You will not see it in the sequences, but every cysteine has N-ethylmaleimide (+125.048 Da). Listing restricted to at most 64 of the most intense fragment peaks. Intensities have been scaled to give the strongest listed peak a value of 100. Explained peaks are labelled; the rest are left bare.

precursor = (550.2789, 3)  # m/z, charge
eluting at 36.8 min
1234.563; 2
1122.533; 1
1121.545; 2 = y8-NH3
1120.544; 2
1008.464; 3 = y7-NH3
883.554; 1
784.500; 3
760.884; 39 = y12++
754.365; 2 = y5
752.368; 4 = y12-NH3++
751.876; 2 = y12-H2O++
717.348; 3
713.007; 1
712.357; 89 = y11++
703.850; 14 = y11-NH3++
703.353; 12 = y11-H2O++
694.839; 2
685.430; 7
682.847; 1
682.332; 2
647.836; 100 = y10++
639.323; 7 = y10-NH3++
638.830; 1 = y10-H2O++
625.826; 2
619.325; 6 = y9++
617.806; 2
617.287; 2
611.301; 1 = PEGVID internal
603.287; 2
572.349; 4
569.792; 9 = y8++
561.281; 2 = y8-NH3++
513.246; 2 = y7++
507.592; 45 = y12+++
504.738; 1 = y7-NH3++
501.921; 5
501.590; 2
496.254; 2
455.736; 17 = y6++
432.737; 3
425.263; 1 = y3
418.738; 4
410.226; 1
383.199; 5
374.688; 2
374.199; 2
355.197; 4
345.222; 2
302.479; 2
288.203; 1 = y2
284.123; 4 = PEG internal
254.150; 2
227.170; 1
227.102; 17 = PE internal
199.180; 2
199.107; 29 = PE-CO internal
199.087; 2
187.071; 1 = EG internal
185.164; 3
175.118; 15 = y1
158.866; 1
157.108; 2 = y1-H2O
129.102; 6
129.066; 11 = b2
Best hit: GAPEGVIDRCTHIR 99%
Mods: only the fixed ones; Calculated mass: 1647.8151 Da; Precursor error: -0.2 ppm; Intensity explained: 84%; Precursor neutral mass: 1647.815 Da; Order not fixed by the main ion series: G1-A2, C10-T11
Looks chimeric with: KAVQHSNVVINLIGR (3+), giving y3 (345.222), y5 (572.349), y6 (685.430), y7 (784.500)

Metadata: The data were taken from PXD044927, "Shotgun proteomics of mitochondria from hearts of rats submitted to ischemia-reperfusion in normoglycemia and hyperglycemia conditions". Sample species: Rattus norvegicus. Recorded for this sample: material: cardiac mitochondria; treatment: ex vivo ischemia-reperfusion; medium: hyperglycemic Krebs-Henseleit buffer. Protein cleavage by trypsin. What were the spectra measured on? Q Exactive HF.